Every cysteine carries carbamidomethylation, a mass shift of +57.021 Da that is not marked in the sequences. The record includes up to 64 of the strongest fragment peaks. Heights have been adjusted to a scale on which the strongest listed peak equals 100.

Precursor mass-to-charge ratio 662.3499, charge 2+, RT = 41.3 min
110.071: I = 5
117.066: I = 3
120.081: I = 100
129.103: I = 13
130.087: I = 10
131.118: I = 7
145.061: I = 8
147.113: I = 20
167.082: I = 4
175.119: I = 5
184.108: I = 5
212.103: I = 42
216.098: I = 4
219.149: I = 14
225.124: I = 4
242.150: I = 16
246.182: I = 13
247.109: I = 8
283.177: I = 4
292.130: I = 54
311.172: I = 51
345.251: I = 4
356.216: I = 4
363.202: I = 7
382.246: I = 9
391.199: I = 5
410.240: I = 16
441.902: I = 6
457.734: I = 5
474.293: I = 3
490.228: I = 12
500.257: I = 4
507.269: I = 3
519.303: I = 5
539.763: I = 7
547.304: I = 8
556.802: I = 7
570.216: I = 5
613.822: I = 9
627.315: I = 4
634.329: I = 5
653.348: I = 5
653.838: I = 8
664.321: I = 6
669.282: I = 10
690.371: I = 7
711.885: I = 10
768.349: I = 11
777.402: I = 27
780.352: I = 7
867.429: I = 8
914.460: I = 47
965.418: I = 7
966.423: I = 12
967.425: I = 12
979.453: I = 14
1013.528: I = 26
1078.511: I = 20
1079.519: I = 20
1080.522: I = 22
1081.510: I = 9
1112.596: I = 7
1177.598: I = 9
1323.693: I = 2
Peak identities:
Imm-H 110.071
y1-H2O 129.103
y1-NH3 130.087
y1 147.113
a2 184.108
b2 212.103
y2 246.182
a3 283.177
b3 311.172
y3 345.251
a4 382.246
b4 410.240
y8 2+ 457.734
y4 474.293
b9 2+ 490.228
y9 2+ 507.269
a5 519.303
b10 2+ 539.763
b5 547.304
y10 2+ 556.802
y11 2+ 613.822
b6 634.329
precursor-H2O 2+ 653.348
precursor-NH3 2+ 653.838
y6 690.371
y7 777.402
y8 914.460
b9 979.453
y9 1013.528
b10 1078.511
b10 M+1 1079.519
b10 M+2 1080.522
y10 1112.596
b11 1177.598
precursor 1323.693
Sequence: PNVVHSSEEVVK - secure, 99%
Cleavages seen: 10 of 11
From protein: Ras-related protein Rab-39B (RAB39B, Q96DA2)
Protein positions: 195-206
Observed mass: 1322.685 Da
Residues the ladder does not order: S7-E8

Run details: The origin of the sample is Homo sapiens. The fragments were produced by HCD.